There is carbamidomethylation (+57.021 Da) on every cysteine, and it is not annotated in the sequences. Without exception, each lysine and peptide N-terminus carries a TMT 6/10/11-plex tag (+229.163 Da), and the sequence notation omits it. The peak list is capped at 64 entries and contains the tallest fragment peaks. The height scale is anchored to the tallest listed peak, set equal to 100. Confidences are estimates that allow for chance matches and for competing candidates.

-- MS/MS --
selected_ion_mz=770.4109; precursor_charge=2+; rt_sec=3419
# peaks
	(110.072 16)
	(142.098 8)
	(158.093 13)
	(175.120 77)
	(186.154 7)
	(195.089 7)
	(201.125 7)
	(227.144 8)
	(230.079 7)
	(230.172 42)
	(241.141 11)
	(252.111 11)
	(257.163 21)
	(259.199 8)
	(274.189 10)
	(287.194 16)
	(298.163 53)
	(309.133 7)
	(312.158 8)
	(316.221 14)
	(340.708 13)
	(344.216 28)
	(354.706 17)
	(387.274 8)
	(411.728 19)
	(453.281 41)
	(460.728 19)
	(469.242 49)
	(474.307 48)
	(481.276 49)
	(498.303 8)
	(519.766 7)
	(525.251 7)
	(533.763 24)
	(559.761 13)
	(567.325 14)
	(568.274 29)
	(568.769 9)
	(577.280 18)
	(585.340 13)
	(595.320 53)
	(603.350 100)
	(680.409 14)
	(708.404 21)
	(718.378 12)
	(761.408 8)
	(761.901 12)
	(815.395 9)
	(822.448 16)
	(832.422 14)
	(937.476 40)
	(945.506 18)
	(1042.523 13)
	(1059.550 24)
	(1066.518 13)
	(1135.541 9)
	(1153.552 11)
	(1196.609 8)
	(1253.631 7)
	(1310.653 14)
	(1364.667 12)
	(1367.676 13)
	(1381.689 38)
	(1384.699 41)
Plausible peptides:
#1 GGHNLNDESLVR 99%
Mods: only the fixed ones | Molecular formula: C61[13C]4H107N20[15N]O22 | Calculated mass: 1538.8004 Da | Mass error: +4.4 ppm | Matched intensity: 79% | Bonds covered: 11 of 11 | Protein: Urocanate reductase (Dhaf_4309, B8FUP4) | Position in protein: 116-127 | Stretches of unproven order: none
Interpreted peaks:
m/z 110.072: H immonium
m/z 158.093: y1-NH3
m/z 175.120: y1
m/z 195.089: internal GH
m/z 201.125: internal SL
m/z 230.079: internal ND
m/z 230.172: tag ion
m/z 252.111: internal HN
m/z 257.163: y2-NH3
m/z 259.199: a1
m/z 274.189: y2
m/z 287.194: b1
m/z 309.133: internal GHN
m/z 316.221: a2
m/z 344.216: b2
m/z 387.274: y3
m/z 411.728: b6^2
m/z 453.281: a3
m/z 460.728: b7-NH3^2
m/z 469.242: b7^2
m/z 474.307: y4
m/z 481.276: b3
m/z 525.251: b8-NH3^2
m/z 533.763: b8^2
m/z 567.325: a4
m/z 568.274: b9-H2O^2
m/z 568.769: b9-NH3^2
m/z 577.280: b9^2
m/z 585.340: y5-H2O
m/z 595.320: b4
m/z 603.350: y5
m/z 680.409: a5
m/z 708.404: b5
m/z 718.378: y6
m/z 761.408: parent-H2O^2
m/z 761.901: parent-NH3^2
m/z 815.395: y7-NH3
m/z 822.448: b6
m/z 832.422: y7
m/z 937.476: b7
m/z 945.506: y8
m/z 1042.523: y9-NH3
m/z 1059.550: y9
m/z 1066.518: b8
m/z 1135.541: b9-H2O
m/z 1153.552: b9
m/z 1196.609: y10
m/z 1253.631: y11

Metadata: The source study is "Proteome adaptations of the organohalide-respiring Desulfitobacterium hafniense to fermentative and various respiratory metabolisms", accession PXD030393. Sample source (organism): Desulfitobacterium hafniense DCB-2. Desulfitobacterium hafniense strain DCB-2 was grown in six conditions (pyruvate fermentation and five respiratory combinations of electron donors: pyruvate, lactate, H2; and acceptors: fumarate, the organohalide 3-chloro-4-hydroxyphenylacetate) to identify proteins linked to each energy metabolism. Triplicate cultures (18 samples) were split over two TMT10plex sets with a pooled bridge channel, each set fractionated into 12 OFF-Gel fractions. The sample was digested using trypsin. Recorded with HCD fragmentation (instrument: Orbitrap Fusion Lumos).